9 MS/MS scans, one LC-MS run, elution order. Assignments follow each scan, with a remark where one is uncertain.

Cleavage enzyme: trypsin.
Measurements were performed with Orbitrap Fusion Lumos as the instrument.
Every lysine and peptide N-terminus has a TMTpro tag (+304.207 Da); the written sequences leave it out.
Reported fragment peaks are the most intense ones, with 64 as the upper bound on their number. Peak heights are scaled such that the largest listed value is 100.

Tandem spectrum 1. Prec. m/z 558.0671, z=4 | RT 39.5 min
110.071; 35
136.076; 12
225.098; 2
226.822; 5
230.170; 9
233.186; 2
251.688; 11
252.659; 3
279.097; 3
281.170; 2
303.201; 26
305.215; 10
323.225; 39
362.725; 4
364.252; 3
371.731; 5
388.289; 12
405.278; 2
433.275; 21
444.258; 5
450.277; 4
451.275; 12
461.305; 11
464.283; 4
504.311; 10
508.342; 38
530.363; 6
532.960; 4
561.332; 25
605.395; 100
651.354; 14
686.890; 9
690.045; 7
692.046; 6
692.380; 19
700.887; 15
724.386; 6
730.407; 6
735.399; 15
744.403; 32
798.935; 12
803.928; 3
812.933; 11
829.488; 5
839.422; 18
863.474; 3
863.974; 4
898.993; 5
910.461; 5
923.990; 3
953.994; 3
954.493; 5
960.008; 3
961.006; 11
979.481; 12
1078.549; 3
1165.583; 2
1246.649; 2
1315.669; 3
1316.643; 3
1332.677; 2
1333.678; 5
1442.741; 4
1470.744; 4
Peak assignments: 508.342 y2; 561.332 b3; 433.275 b1; 504.311 b2; 305.215 cleaved tag; 898.993 y10++; 863.974 y9++ 13C; 863.474 y9++; 405.278 a1
Shortlist:
1) QAGEW(diox)FFKSGK, probability 35%
2) none of these, probability 65%

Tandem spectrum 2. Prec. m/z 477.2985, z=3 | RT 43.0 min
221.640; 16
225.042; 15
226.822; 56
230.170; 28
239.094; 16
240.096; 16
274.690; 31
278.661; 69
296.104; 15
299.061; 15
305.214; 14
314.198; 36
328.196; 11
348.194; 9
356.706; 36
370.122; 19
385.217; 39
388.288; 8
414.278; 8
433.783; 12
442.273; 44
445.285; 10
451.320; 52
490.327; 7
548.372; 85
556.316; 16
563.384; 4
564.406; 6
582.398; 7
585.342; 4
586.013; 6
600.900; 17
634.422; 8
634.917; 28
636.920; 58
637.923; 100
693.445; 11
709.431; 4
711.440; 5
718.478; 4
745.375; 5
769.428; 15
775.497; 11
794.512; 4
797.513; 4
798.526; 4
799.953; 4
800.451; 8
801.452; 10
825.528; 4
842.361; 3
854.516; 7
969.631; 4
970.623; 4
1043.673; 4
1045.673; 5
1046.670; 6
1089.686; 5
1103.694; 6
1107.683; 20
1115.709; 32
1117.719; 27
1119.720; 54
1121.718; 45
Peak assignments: 548.372 y2; 278.661 b2++; 451.320 y1; 442.273 b1; 385.217 b5++; 356.706 b4++; 274.690 y2++; 556.316 b2; 221.640 b1++; 769.428 b5; 305.214 cleaved tag; 328.196 b3++; 775.497 y5; 348.194 b4-NH3++; 414.278 a1; 718.478 y4
Shortlist:
1) HNVGGLPK, probability 99%
Formula: C52[13C]14H110N14[15N]4O16
Calculated mass: 1428.8698 Da
Intensity explained: 37%

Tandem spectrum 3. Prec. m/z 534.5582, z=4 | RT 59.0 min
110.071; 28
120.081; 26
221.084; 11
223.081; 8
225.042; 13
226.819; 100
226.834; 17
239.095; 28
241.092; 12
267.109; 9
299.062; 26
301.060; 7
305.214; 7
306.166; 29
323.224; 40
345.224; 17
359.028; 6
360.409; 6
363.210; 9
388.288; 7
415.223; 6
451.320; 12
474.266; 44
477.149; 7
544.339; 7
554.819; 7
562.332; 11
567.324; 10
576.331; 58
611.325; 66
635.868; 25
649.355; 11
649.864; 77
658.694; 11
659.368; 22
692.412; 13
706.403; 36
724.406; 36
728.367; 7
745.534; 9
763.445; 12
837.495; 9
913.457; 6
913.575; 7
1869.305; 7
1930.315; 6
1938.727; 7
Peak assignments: 649.864 b6++; 611.325 y5; 576.331 b5++; 474.266 y4; 706.403 b7++; 724.406 y6; 306.166 y5++; 110.071 imm(H); 120.081 imm(F); 345.224 y3; 567.324 b5-H2O++; 267.109 internal HE; 837.495 y7; 305.214 cleaved tag
Shortlist:
1) EKD(-h2o)STFIIHEAVR, probability 30%
2) EKDST(-h2o)FIIHEAVR, probability 25%
3) EKDS(-h2o)TFIIHEAVR, probability 20%
4) E(-h2o)KDSTFIIHEAVR, probability 15%
These differ only in where the modification sits.

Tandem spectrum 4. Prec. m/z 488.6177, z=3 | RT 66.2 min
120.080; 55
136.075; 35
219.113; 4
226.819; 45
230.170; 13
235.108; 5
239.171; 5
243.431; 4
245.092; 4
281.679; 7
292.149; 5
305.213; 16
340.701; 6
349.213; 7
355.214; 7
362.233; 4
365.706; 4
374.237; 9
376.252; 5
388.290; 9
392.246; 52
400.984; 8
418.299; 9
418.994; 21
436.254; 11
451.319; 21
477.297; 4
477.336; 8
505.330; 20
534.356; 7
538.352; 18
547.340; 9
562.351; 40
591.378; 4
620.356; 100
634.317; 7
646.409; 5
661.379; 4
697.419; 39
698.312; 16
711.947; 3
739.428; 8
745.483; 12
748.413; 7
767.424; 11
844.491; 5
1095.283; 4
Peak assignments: 620.356 b3; 120.080 imm(F); 392.246 b1; 697.419 y3; 136.075 imm(Y); 451.319 y1; 505.330 b2; 305.213 cleaved tag; 767.424 b4; 739.428 a4; 477.336 a2; 349.213 y3++; 534.356 y2; 340.701 y3-NH3++; 844.491 y4
Shortlist:
1) SIDFYT(-h2o)K, probability 90%
Formula: C57[13C]14H108N10[15N]4O18
Calculated mass: 1462.8317 Da
Intensity explained: 56%

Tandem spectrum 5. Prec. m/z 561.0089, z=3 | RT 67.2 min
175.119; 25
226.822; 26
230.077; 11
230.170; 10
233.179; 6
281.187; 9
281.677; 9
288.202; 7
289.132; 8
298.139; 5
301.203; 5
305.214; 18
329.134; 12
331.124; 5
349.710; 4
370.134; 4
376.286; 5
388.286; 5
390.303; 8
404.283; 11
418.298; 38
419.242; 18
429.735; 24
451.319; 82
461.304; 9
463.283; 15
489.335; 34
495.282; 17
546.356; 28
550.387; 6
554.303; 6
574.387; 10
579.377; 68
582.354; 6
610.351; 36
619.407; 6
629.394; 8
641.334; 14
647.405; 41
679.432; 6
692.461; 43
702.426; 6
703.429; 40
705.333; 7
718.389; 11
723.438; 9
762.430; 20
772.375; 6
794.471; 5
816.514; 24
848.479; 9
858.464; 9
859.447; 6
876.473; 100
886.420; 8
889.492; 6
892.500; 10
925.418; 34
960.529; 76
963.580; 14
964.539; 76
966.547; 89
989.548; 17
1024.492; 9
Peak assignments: 876.473 b6; 451.319 y1; 579.377 y2; 692.461 y3; 647.405 b4; 418.298 b1; 489.335 b2; 546.356 b3; 762.430 b5; 305.214 cleaved tag; 989.548 b7; 281.677 y2-NH3++; 858.464 b6-H2O; 848.479 a6; 390.303 a1; 629.394 b4-H2O; 859.447 b6-NH3; 619.407 a4; 331.124 internal TN(deam)N
Shortlist:
1) LAGTN(deam)NILQK, probability 95%
Formula: C62[13C]14H131N15[15N]4O22
Calculated mass: 1680.0067 Da
Intensity explained: 42%

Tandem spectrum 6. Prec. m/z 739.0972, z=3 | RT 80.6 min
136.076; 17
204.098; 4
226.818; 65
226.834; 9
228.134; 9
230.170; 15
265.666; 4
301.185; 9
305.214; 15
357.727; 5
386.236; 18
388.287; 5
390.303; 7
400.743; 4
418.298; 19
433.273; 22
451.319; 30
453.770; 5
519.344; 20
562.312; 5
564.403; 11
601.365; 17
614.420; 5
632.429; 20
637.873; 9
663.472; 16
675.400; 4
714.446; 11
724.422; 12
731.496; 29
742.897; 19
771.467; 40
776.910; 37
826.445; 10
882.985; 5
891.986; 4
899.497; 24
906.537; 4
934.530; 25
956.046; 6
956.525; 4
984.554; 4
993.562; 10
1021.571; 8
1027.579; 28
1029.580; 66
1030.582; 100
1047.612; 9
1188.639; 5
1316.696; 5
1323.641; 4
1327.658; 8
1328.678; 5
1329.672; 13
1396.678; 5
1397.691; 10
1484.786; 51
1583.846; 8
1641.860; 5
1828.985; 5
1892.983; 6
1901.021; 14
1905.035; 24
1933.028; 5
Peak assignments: 1484.786 y11; 451.319 y1; 731.496 b4; 899.497 y14++; 632.429 b3; 519.344 b2; 418.298 b1; 742.897 y11++; 663.472 y3; 305.214 cleaved tag; 564.403 y2; 1583.846 y12; 390.303 a1; 1188.639 y8; 1316.696 y9; 614.420 b3-H2O; 400.743 y4++
Shortlist:
1) LTIVPAQTSAEDVLK with a sodium ion in place of a proton (+21.982 Da); the site is not settled, probability 90%

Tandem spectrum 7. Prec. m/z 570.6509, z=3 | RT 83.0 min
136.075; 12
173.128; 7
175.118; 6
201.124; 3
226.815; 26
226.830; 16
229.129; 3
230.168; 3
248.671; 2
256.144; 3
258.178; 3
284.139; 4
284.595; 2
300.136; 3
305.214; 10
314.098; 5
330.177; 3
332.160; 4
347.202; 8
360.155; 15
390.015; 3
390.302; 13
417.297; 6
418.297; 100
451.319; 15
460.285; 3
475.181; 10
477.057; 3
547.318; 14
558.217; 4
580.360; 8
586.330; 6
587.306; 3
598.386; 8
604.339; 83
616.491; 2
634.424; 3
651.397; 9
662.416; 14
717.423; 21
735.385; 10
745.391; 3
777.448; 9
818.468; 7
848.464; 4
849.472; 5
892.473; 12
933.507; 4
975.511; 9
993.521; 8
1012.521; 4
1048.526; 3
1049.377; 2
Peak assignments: 418.297 b1; 604.339 y6; 717.423 y7; 360.155 internal PFD; 547.318 y5; 662.416 b3; 390.302 a1; 892.473 b5; 475.181 internal PFDD; 305.214 cleaved tag; 975.511 b6-H2O; 777.448 b4; 993.521 b6; 347.202 y3; 173.128 internal SL-CO; 818.468 y8; 586.330 y6-H2O; 175.118 y1; 933.507 y9; 229.129 y2-NH3; 587.306 y6-NH3; 201.124 internal SL; 634.424 a3; 1048.526 y10; 330.177 y3-NH3; 460.285 y4
Shortlist:
1) IPFDDTLGSLTAR, probability 99%
Formula: C70[13C]7H125N17[15N]2O24
Calculated mass: 1708.9320 Da
Intensity explained: 69%

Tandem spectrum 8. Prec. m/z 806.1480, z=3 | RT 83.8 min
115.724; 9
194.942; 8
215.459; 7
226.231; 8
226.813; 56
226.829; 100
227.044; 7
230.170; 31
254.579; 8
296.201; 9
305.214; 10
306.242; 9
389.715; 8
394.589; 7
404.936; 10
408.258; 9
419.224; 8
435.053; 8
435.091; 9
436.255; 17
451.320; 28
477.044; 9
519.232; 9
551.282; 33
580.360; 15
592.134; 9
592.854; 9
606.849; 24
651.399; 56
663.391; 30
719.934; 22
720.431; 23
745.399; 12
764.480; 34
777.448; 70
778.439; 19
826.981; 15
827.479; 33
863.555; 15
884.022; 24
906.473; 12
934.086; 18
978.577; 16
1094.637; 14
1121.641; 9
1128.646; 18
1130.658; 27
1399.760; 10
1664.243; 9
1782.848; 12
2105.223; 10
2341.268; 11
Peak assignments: 777.448 b8++; 651.399 y3; 764.480 y4; 551.282 b2; 663.391 b6++; 451.320 y1; 606.849 b5++; 720.431 b7++ 13C; 719.934 b7++; 436.255 b1; 978.577 y6; 863.555 y5; 580.360 y2; 826.981 b9++; 305.214 cleaved tag; 408.258 a1
Shortlist:
1) MN(deam)KTQLIDVIAEK, probability 98%
Formula: C89[13C]21H189N19[15N]6O31S
Calculated mass: 2415.4229 Da
Intensity explained: 42%

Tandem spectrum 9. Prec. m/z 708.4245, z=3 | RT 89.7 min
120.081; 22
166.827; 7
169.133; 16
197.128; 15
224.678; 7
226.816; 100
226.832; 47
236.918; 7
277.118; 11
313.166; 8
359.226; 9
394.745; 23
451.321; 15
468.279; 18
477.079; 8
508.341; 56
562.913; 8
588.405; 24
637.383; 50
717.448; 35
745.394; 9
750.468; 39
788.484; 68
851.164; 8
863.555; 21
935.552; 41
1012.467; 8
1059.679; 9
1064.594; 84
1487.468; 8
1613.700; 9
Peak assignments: 1064.594 b7; 788.484 b5; 508.341 y2; 637.383 y3; 935.552 b6; 750.468 y4; 717.448 b4; 588.405 b3; 120.081 imm(F); 863.555 y5; 169.133 internal PV-CO; 197.128 internal PV; 451.321 y1; 277.118 internal FE; 1059.679 y7
Shortlist:
1) LGIQ(deam)AFEPVLIEGK, probability 99%
Formula: C87[13C]14H165N17[15N]4O27
Calculated mass: 2122.2535 Da
Intensity explained: 64%